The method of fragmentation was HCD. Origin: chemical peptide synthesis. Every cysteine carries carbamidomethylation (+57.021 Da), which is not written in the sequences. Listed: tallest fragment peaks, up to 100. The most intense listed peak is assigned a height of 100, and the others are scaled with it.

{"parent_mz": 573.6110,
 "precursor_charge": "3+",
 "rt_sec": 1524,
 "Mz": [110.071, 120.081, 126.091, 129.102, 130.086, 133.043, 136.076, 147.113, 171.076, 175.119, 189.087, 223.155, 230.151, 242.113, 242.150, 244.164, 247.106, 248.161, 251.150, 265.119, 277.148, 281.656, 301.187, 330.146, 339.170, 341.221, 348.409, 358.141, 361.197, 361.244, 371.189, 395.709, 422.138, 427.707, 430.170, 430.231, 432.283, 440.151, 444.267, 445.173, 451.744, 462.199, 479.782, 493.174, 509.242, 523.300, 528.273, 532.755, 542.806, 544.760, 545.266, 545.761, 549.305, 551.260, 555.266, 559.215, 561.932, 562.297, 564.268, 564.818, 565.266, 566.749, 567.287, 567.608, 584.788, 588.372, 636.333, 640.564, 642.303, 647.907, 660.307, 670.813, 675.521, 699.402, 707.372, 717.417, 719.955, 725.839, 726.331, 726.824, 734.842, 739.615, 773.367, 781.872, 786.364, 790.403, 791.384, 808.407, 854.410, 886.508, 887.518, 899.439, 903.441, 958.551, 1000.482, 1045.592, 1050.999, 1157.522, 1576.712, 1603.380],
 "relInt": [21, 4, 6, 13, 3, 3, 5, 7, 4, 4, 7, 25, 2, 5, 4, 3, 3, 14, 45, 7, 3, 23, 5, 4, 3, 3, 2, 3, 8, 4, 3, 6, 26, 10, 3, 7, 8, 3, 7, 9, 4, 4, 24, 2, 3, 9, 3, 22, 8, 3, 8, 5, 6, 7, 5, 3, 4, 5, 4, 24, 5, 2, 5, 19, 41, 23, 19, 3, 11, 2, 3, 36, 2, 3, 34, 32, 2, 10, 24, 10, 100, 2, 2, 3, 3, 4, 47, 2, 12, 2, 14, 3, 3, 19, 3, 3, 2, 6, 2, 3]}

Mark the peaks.
734.84 = y_14²⁺; 791.38 = y_15²⁺; 251.15 = b_2; 584.79 = y_11²⁺; 670.81 = y_13²⁺; 223.16 = a_2; 726.33 = y_14-NH3²⁺; 281.66 = y_5²⁺; 110.07 = Imm-H; 567.61 = precursor-H2O³⁺; 642.30 = y_12²⁺; 725.84 = y_14-H2O²⁺; 361.20 = b_3-H2O; 551.26 = b_5; 1157.52 = b_11; 242.15 = int(LQ); 175.12 = y_1; 120.08 = Imm-F; 660.31 = y_6-NH3; 339.17 = y_6²⁺

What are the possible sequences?
HLQGDGLSSFDSRGSR, high